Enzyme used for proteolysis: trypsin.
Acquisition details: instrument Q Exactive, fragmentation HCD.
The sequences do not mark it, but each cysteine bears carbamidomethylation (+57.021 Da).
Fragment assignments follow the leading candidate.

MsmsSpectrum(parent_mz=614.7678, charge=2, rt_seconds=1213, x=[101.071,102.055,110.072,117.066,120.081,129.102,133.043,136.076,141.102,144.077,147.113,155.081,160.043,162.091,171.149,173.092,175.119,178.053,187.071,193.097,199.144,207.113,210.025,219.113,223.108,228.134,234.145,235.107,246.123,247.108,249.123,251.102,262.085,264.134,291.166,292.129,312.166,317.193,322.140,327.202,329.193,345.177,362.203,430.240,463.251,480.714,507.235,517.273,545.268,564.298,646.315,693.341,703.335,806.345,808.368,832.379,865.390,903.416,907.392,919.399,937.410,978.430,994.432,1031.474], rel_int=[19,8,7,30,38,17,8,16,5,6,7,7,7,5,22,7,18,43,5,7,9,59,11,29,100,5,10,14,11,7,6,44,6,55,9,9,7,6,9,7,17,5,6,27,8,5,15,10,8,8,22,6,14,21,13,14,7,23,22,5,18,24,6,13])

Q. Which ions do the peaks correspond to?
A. 175.119 (y1+) | 329.193 (y3+) | 430.240 (y4+) | 545.268 (y5+) | 646.315 (y6+) | 806.345 (y7+) | 907.392 (y8+) | 978.430 (y9+) | 251.102 (b2+) | 322.140 (b3+) | 312.166 (y3-NH3+) | 264.134 (y5-H2O++) | 480.714 (y9-H2O++) | 223.108 (a2+) | 133.043 (Imm-C(cam)) | 136.076 (Imm-Y)

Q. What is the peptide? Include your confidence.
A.
- SYATCTDTPGR (0.99)

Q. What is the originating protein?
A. Uncharacterized protein (BOX15_Mlig025420g2, A0A267GDJ0), residues 1796 to 1806; the same sequence is also encoded elsewhere (other genes: 2).

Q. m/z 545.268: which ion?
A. m/z 545.268 represents y5+, namely the last 5 residues (DTPGR), charge 1+.

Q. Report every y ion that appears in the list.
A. y1, y3, y4, y5, y6, y7, y8 and y9.